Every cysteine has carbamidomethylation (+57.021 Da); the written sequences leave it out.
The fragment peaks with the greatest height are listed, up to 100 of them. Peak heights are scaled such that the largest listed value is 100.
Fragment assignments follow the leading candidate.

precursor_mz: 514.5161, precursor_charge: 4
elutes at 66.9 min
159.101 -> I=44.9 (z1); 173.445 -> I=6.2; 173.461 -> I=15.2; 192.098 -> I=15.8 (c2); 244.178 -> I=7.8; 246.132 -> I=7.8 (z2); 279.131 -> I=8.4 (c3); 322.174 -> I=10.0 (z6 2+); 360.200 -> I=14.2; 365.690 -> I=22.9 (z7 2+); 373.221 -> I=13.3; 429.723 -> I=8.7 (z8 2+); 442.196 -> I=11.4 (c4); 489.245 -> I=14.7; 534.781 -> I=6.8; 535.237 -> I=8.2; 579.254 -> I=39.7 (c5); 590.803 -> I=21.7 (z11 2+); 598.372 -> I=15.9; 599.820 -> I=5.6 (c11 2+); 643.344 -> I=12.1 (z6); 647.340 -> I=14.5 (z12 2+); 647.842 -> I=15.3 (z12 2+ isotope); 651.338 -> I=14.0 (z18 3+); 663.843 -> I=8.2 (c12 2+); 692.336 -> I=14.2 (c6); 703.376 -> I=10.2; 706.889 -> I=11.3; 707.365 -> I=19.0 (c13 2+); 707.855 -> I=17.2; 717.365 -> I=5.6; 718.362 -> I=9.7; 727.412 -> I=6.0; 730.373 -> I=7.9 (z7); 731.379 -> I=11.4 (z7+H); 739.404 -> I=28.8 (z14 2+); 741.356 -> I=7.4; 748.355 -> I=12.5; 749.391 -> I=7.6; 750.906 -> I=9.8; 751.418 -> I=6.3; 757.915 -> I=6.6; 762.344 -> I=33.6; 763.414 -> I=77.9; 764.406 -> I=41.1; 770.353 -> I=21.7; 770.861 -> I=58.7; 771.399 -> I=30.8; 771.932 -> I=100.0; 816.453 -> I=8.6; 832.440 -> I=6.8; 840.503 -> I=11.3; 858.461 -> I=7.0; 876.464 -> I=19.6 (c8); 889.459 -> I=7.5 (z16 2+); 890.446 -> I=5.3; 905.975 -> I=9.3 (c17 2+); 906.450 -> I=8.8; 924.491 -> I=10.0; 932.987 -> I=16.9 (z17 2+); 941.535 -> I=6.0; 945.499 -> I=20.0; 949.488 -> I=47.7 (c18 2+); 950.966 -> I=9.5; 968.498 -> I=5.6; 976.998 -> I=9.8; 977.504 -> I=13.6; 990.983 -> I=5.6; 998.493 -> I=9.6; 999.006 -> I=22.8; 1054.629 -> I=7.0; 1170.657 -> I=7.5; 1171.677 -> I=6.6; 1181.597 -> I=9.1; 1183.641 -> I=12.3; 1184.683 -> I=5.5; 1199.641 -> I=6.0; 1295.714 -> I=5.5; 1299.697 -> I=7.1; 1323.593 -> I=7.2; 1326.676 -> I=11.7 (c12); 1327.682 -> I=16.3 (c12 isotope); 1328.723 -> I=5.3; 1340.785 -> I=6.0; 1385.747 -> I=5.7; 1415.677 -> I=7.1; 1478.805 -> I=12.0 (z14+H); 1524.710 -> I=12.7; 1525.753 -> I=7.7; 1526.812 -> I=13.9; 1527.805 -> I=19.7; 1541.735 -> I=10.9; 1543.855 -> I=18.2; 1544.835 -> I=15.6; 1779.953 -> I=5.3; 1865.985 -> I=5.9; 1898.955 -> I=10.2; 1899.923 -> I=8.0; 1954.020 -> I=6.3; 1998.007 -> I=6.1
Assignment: SSSYHLALQPPQSRPSGSR
Chance of being right: 0.99
Chemical formula: C87H139N29O29 | Monoisotopic mass: 2054.0293 Da | Error: +2.9 ppm | Explained intensity: 33% | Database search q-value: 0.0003 | Order not shown by the fragments: Q9-P11, R14-G17

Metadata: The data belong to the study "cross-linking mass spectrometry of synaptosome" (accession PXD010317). Sample species: Mus musculus. Sample details: run type: fraction series; strain: C57BL/6; material: cerebellum; extract: synaptosome fraction; treatment: DSSO cross-linking; fraction: SCX fraction 19. The digesting enzyme was trypsin. Acquisition details: instrument LTQ Orbitrap Elite, fragmentation ETD.